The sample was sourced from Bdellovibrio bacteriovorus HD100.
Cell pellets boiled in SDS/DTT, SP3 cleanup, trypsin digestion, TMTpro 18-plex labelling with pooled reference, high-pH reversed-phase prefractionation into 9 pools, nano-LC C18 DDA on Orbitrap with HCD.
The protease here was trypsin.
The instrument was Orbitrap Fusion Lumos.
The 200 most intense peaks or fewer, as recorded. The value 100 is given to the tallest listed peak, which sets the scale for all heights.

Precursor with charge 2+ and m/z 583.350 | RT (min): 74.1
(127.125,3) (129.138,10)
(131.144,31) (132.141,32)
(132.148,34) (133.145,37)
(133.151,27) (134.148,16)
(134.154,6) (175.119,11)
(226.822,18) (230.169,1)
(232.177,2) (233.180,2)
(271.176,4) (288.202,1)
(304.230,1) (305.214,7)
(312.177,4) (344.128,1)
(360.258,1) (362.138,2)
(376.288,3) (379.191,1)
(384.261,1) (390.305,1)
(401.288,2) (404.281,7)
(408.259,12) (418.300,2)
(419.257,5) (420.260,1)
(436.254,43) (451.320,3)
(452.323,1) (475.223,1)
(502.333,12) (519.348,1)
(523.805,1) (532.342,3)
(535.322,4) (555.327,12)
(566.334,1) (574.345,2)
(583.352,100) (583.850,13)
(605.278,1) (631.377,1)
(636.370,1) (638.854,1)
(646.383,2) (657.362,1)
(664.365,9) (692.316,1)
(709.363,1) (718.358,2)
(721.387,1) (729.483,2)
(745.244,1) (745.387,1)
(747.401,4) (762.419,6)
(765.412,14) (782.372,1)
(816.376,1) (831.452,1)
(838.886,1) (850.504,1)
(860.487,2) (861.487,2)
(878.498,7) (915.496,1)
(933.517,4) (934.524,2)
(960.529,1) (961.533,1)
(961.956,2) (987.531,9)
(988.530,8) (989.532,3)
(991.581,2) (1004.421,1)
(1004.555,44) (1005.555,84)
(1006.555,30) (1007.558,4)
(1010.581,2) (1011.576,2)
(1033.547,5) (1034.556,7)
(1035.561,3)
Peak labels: 175.119 = y1 +R | 288.202 = y2 +L | 401.288 = y3 +L | 502.333 = y4 +T | 631.377 = y5 +E | 762.419 = y6 +M | 404.281 = b1 +(tmtpro)-V | 535.322 = b2 +M | 664.365 = b3 +E | 765.412 = b4 +T | 878.498 = b5 +L | 991.581 = b6 +L | 271.176 = y2-NH3 | 384.261 = y3-NH3 | 745.387 = y6-NH3 | 747.401 = b4-H2O | 860.487 = b5-H2O | 376.288 = a1 | 636.370 = a3 | 850.504 = a5 | 574.345 = precursor-H2O 2+ | 583.352 = precursor 2+ | 344.128 = internal MET-H2O | 362.138 = internal MET | 475.223 = internal METL | 305.214 = intact tag | 127.125 = reporter ion | 129.138 = reporter ion | 131.144 = reporter ion | 132.141 = reporter ion | 132.148 = reporter ion | 133.145 = reporter ion | 133.151 = reporter ion | 134.148 = reporter ion | 134.154 = reporter ion | 583.850 = precursor 2+ iso1 | 861.487 = b5-H2O iso1
Top candidate: (tmtpro)-VMETLLR (prob. 99%)
Elemental formula: C45[13C]7H93N11[15N]2O14S | Calculated mass: 1164.6861 Da | Matched intensity: 55% | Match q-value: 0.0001 | Source protein: Fido domain-containing protein (Bd2033, Q6MLH7) | Organism: Bdellovibrio bacteriovorus | Neutral mass: 1164.685 Da | Residues the ladder does not order: none